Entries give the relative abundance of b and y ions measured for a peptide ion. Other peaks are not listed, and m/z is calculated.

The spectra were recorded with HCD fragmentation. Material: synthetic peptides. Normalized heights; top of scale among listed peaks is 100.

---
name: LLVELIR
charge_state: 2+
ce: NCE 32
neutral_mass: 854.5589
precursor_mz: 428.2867
mz: [175.119, 227.175, 288.203, 401.287, 455.286, 530.330, 629.398, 742.482]
intensity: [12, 22, 3, 18, 2, 36, 100, 20]
assignment: ["y1", "b2", "y2", "y3", "b4", "y4", "y5", "y6"]

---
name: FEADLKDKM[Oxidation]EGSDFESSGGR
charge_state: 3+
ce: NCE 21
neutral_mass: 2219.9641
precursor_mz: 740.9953
mz: [175.119, 277.118, 289.162, 348.155, 376.194, 463.226, 576.266, 592.269, 612.284, 637.751, 640.795, 684.311, 701.799, 739.337, 759.312, 815.359, 819.388, 823.360, 854.364, 879.880, 923.396, 937.415, 941.396, 947.483, 972.934, 998.417, 1037.455, 1127.460]
intensity: [6, 57, 6, 11, 9, 24, 10, 29, 30, 13, 11, 19, 22, 61, 17, 15, 12, 20, 19, 60, 7, 22, 20, 10, 100, 22, 21, 11]
assignment: ["y1", "b2", "y3", "b3", "y4", "y5", "b5", "y6", "b10++", "y12++", "b11++", "b12++", "y13++", "y7", "y14++", "b14++", "b7", "y15++", "y8", "b15++", "b16++", "y17++", "y9", "b8", "y18++", "y10", "y19++", "y11"]

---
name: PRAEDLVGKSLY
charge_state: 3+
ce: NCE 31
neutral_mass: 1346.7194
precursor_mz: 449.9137
mz: [182.081, 227.624, 254.161, 285.138, 295.165, 333.695, 341.680, 382.197, 454.241, 510.292, 527.288, 567.314, 569.268, 583.830, 666.382, 682.352, 781.420, 838.442]
intensity: [21, 3, 3, 42, 2, 4, 4, 3, 6, 4, 6, 54, 100, 3, 14, 61, 3, 2]
assignment: ["y1", "b4++", "b2", "b5++", "y2", "y6++", "b6++", "y3", "b4", "y4", "b10++", "y5", "b5", "b11++", "y6", "b6", "b7", "b8"]

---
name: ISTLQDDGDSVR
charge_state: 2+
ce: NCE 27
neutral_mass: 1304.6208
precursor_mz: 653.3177
mz: [175.119, 201.123, 274.187, 302.171, 361.219, 415.255, 446.194, 476.246, 502.736, 533.268, 543.314, 553.260, 596.776, 648.295, 763.322, 773.368, 891.380, 1004.464, 1105.512, 1192.544]
intensity: [6, 19, 2, 17, 9, 8, 15, 2, 15, 17, 7, 28, 15, 21, 67, 3, 100, 32, 28, 24]
assignment: ["y1", "b2", "y2", "b3", "y3", "b4", "y8++", "y4", "y9++", "y5", "b5", "y10++", "y11++", "y6", "y7", "b7", "y8", "y9", "y10", "y11"]

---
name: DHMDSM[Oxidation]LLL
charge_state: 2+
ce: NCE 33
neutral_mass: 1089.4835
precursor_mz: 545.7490
mz: [132.102, 245.186, 253.093, 367.118, 384.134, 499.161, 586.193, 733.228, 846.312, 959.396]
intensity: [24, 28, 9, 8, 10, 12, 20, 100, 63, 3]
assignment: ["y1", "y2", "b2", "b6++", "b3", "b4", "b5", "b6", "b7", "b8"]

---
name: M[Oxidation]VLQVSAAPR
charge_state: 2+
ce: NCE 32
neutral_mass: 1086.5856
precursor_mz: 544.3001
mz: [175.119, 247.111, 272.172, 343.209, 360.195, 414.246, 488.254, 501.278, 600.346, 728.405, 841.489, 940.557]
intensity: [58, 38, 8, 6, 34, 9, 7, 51, 52, 87, 100, 7]
assignment: ["y1", "b2", "y2", "y3", "b3", "y4", "b4", "y5", "y6", "y7", "y8", "y9"]

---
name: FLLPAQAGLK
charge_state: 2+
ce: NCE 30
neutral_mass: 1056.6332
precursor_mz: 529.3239
mz: [147.113, 261.160, 317.218, 342.706, 374.244, 388.255, 399.248, 516.314, 587.351, 684.404, 797.488, 910.572]
intensity: [1, 70, 2, 26, 4, 4, 12, 3, 6, 100, 29, 2]
assignment: ["y1", "b2", "y3", "y7++", "b3", "y4", "y8++", "y5", "y6", "y7", "y8", "y9"]